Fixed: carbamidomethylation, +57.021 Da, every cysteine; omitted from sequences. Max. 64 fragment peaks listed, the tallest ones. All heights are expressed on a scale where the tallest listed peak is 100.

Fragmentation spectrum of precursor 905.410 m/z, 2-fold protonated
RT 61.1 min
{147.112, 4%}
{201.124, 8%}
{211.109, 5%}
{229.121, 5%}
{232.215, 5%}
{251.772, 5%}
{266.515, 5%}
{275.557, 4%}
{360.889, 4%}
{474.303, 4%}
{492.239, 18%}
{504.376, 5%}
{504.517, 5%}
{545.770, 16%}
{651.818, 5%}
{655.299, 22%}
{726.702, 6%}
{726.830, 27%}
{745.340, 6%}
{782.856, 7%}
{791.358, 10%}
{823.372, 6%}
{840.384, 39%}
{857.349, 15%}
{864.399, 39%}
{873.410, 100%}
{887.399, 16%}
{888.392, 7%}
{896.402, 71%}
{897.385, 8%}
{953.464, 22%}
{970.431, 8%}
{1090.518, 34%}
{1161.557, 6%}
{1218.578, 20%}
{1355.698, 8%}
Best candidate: EVESM[+15.9949]GAHLNAYSTRE
Confidence in the match: 99%
Lower-ranked matches: n/a
Chemical formula: C74H116N22O29S
Calculated monoisotopic mass: 1808.7999 Da
Bonds covered: 9 of 15
Protein match: Cytochrome b-c1 complex subunit 1, mitochondrial (UQCRC1, P31930)
Peak assignments: {"492.239": "y4", "655.299": "y5", "840.384": "y7", "953.464": "y8", "1090.518": "y9", "545.770": "y9²⁺", "1161.557": "y10", "1218.578": "y11", "726.830": "y13²⁺", "791.358": "y14²⁺", "229.121": "b2", "857.349": "b8", "970.431": "b9", "823.372": "y7-NH3", "211.109": "b2-H2O", "201.124": "a2", "873.410": "parent-CH4SO²⁺", "896.402": "parent-H2O²⁺"}

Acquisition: Sample: Homo sapiens. Sample details: method: Q Exactive, LC-MS/MS. Frag. method: HCD.